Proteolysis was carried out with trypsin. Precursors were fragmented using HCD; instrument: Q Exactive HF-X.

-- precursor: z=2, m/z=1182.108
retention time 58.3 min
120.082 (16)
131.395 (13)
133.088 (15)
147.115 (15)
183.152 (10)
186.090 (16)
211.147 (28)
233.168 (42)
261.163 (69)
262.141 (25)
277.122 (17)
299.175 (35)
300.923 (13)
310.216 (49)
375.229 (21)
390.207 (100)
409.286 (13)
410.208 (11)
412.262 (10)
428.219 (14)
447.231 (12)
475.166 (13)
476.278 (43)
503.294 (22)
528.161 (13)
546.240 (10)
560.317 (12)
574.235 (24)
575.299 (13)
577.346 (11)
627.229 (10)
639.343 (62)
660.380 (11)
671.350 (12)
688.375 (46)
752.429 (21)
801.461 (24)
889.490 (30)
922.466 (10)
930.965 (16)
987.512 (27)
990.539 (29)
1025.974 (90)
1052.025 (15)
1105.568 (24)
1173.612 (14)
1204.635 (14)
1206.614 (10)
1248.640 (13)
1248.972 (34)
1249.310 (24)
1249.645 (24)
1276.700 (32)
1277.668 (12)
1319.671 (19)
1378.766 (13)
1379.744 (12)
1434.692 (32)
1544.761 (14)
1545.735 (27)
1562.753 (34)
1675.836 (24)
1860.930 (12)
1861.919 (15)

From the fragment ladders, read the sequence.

With a charge of 2+, the precursor at m/z 1182.108 amounts to 2362.201 Da as a neutral molecule.

y series, read from the C-terminus, beginning at water plus a proton (19.018):
y1 147.115: +128.097 = K
y2 262.141: +115.026 = D
y3 375.229: +113.088 = L/I
y4 476.278: +101.049 = T
y5 639.343: +163.065 = Y
y6 752.429: +113.086 = L/I
y7 889.490: +137.061 = H
y8 990.539: +101.049 = T
y9 1105.568: +115.029 = D
y10 1204.635: +99.067 = V
y11 1319.671: +115.036 = D
y12 1434.692: +115.021 = D
y13 1562.753: +128.061 = Q
y14 1675.836: +113.083 = L/I
y16 1860.930: +185.094 = possibly A + N, or G + Q (order not shown)
End of the y ladder to MH+: 502.28 = an unread stretch

For the b series, read from the N-terminus and start from a proton (1.007):
b2 261.163: +260.156 = possibly F + L/I (order not shown)
b3 390.207: +129.044 = E
b4 503.294: +113.087 = L/I
b5 560.317: +57.023 = G
b6 688.375: +128.058 = Q
b7 801.461: +113.086 = L/I

So far the sequence reads [260.156]ELGQLQDDVDTHLYTLDK, with masses in place of the unread parts. I and L are not distinguished.

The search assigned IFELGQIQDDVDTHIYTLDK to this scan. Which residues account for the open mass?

260.156: IF, 260.152 by calculation
Total: 2362.169 Da calculated, 2362.201 Da from the precursor.

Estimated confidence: near certain
Ions assigned: {"y1": 147.12, "y2": 262.14, "y3": 375.23, "y4": 476.28, "y5": 639.34, "y6": 752.43, "y7": 889.49, "y8": 990.54, "y9": 1105.57, "y10": 1204.64, "y11": 1319.67, "y12": 1434.69, "y13": 1562.75, "y14": 1675.84, "y16": 1860.93, "y16++": 930.97, "y17++": 987.51, "y18++": 1052.03, "b2": 261.16, "b3": 390.21, "b4": 503.29, "b5": 560.32, "b6": 688.38, "b7": 801.46, "y13-NH3": 1545.74, "b6-NH3": 671.35, "a2": 233.17, "a6": 660.38, "internal GQ": 186.09, "internal FE": 277.12, "internal LGQ": 299.18, "internal LGQI": 412.26, "internal ELGQ": 428.22, "internal FELG": 447.23, "imm F": 120.08, "y16 M+1": 1861.92}